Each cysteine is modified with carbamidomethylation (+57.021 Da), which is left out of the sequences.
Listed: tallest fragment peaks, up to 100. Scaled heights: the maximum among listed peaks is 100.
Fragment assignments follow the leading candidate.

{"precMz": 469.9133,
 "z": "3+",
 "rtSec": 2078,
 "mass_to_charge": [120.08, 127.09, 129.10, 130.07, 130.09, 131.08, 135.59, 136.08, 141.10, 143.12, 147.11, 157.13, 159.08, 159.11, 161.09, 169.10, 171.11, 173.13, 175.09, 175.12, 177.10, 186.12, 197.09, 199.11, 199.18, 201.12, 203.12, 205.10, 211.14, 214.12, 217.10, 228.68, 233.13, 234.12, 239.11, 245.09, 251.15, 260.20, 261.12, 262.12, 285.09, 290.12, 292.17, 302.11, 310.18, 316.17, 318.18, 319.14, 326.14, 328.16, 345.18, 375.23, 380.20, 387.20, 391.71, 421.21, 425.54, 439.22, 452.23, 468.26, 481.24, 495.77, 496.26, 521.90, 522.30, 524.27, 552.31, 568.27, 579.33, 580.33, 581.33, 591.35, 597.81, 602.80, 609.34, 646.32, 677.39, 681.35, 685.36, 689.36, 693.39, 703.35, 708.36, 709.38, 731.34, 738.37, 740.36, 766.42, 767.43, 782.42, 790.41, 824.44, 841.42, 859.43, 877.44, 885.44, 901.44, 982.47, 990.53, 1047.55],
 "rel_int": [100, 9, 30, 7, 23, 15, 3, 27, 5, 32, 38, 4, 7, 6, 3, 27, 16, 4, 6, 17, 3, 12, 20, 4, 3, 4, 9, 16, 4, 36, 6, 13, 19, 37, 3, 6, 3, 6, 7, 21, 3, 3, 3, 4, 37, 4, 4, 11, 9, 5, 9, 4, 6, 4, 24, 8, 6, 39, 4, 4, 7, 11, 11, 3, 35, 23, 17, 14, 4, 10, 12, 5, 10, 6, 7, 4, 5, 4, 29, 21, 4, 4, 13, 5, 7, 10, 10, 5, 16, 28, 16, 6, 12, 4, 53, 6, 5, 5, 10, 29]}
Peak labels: {"147.11": "y1 +K", "310.18": "y2 +Y", "552.31": "y4 +LE", "689.36": "y5 +H", "345.18": "y5++", "790.41": "y6 +T", "877.44": "y7 +S", "990.53": "y8 +L", "495.77": "y8++", "1047.55": "y9 +G", "524.27": "y9++", "597.81": "y10++ +F", "214.12": "b2 +VN", "129.10": "y1-H2O", "130.09": "y1-NH3", "292.17": "y2-H2O", "421.21": "y3-H2O", "859.43": "y7-H2O", "646.32": "y11-NH3++", "197.09": "b2-NH3", "186.12": "a2", "143.12": "internal GL-CO", "171.11": "internal GL", "173.13": "internal LS-CO", "177.10": "internal FG-CO", "201.12": "internal LS", "205.10": "internal FG", "234.12": "internal NF-CO", "239.11": "internal TH", "251.15": "internal HL", "262.12": "internal NF", "319.14": "internal NFG", "326.14": "internal STH", "481.24": "internal THLE", "120.08": "Imm-F", "136.08": "Imm-Y"}
First choice: VNFGLSTHLEYK (very high)
Modified residues: none
Precursor error: -1.0 ppm
Matched intensity: 55%
Cleavages seen: 9 of 11
Residues the ladder does not order: V1-N2, L9-E10

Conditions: Digestion was done with trypsin. Spectra were recorded on Q Exactive HF using HCD fragmentation.